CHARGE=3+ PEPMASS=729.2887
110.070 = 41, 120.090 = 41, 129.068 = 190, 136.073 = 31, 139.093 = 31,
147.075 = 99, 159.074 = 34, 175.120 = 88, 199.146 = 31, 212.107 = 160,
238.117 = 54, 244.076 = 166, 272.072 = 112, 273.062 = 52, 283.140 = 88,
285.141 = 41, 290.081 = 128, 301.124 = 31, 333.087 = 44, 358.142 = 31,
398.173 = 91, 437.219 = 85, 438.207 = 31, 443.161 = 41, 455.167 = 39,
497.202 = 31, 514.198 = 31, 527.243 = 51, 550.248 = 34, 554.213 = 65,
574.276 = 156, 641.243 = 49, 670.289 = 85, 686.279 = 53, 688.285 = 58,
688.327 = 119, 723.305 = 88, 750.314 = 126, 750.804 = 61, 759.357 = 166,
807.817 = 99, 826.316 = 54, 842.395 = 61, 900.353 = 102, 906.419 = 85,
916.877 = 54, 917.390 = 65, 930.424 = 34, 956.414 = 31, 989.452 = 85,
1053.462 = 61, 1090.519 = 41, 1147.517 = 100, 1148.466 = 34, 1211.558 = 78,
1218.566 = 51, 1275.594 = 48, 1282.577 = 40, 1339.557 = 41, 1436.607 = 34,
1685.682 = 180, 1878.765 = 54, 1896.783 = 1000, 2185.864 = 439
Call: EC(cam)PNADC(cam)GAGTFM(ox)ANHFDR
Estimated probability: 99%
Calculated monoisotopic mass: 2184.8412 Da
Precursor mass error: +1.4 ppm
Bond coverage: 14 of 18
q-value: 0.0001
Neutral mass: 2184.844 Da
Residues whose order the peaks leave open: A9-T11, F12-M13, F17-D18
Peak annotations:
110.070 → immonium H
175.120 → y1
272.072 → b2-18
283.140 → internal PNA
290.081 → b2
333.087 → internal DC(cam)G
437.219 → y3
527.243 → y8^2+
554.213 → b5-18
574.276 → y4
670.289 → y12^2+
686.279 → y18^3+
688.327 → y5
750.314 → y13^2+
759.357 → y6
807.817 → y14^2+
842.395 → y7-64
900.353 → y16^2+
1053.462 → y8
1218.566 → y11-64
1275.594 → y12-64
1282.577 → y11
1685.682 → y15
1878.765 → y17-18
1896.783 → y17
2185.864 → prec

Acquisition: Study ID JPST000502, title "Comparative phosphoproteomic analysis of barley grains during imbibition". Conditions of this sample: organism: Hordeum vulgare; strain: Golden Promise; material: embryo; extract: phosphopeptide enrichment (HAMMOC, titania). Protein digestion was performed with trypsin. The mass spectrometer used for acquisition was TripleTOF 5600.